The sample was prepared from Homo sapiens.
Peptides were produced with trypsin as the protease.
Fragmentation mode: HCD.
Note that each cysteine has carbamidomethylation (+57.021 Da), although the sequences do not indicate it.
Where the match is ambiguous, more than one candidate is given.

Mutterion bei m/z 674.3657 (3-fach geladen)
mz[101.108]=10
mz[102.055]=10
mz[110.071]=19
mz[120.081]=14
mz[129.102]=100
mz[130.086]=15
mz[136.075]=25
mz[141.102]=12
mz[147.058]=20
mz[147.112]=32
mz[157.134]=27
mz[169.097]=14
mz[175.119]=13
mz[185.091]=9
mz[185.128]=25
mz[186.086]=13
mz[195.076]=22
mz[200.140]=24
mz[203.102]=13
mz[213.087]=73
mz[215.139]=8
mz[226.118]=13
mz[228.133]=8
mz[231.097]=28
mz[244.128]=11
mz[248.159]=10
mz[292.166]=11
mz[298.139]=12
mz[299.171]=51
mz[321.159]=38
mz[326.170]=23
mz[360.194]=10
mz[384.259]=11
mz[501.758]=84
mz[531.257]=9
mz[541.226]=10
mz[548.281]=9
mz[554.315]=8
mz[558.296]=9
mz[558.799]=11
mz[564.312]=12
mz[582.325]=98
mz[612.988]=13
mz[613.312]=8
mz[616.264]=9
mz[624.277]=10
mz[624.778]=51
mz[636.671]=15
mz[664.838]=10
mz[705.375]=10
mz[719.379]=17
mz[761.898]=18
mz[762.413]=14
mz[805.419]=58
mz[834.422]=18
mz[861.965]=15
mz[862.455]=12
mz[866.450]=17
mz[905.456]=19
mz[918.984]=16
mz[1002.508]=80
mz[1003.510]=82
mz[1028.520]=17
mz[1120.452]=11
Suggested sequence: LANISGKDDKIFHPPSGPK
Match confidence: firm
Alternatives: n/a
Modifications: none; Monoisotopic mass: 2020.0742 Da; Error: +0.5 ppm; From protein: Cilia-and flagella-associated protein 96 (CFAP96, A7E2U8); Position in protein: 262-280; Stretches of unproven order: G6-D9, K10-I11, P14-P18
Fragment matches: 101.108 immonium K; 110.071 immonium H; 120.081 immonium F; 129.102 y1-H2O; 130.086 y1-NH3; 147.112 y1; 157.134 a2; 185.128 b2; 299.171 b3; 360.194 y7^2; 554.315 y10^2; 564.312 y6-H2O; 582.325 y6; 612.988 y17^3; 636.671 y18^3; 719.379 y7; 761.898 y14^2; 805.419 y15^2; 861.965 y16^2; 866.450 y8; 918.984 y17^2